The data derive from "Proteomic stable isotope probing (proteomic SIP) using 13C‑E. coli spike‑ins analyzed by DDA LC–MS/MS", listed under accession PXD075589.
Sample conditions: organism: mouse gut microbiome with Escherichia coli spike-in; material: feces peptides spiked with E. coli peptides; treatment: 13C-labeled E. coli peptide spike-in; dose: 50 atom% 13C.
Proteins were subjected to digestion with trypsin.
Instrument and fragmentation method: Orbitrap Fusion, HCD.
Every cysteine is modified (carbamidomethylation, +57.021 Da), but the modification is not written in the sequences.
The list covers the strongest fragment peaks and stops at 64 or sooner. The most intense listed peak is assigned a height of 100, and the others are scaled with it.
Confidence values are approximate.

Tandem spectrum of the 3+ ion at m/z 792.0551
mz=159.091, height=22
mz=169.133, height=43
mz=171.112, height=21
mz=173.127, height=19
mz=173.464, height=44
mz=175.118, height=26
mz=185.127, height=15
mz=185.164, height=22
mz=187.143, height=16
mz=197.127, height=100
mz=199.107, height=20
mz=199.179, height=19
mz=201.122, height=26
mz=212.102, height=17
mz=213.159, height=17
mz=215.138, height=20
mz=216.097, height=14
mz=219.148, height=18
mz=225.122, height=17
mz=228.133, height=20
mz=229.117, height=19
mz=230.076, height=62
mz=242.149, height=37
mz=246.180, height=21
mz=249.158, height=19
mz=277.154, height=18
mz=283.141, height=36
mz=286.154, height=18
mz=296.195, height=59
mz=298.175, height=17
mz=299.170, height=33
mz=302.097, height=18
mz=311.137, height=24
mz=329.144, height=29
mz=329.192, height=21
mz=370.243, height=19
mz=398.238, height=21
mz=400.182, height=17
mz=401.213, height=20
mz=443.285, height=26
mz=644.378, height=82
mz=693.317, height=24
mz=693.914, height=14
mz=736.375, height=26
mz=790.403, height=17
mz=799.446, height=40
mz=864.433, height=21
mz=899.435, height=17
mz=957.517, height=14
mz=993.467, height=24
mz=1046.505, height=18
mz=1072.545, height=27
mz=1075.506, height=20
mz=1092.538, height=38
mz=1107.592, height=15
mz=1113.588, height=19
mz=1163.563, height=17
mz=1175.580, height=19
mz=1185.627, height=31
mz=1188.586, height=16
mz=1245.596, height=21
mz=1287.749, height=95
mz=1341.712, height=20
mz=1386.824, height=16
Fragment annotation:
230.076	b2
329.144	b3
175.118	y1
736.375	y6
311.137	b3-H2O
1245.596	y10
401.213	y3
1046.505	y8
286.154	y2-H2O
400.182	b4
899.435	y7
Assignment: DNVAFVEGPTVAQFYPTHPER
Certainty: 90%
Theoretical neutral mass: 2373.1390 Da
Precursor error: +1.9 ppm
Matched intensity: 16%
Cleavages seen: 9 of 20
Precursor neutral mass: 2373.143 Da
Order taken from the database: D1-N2, F5-V11, A12-Q13, P16-H18, P19-E20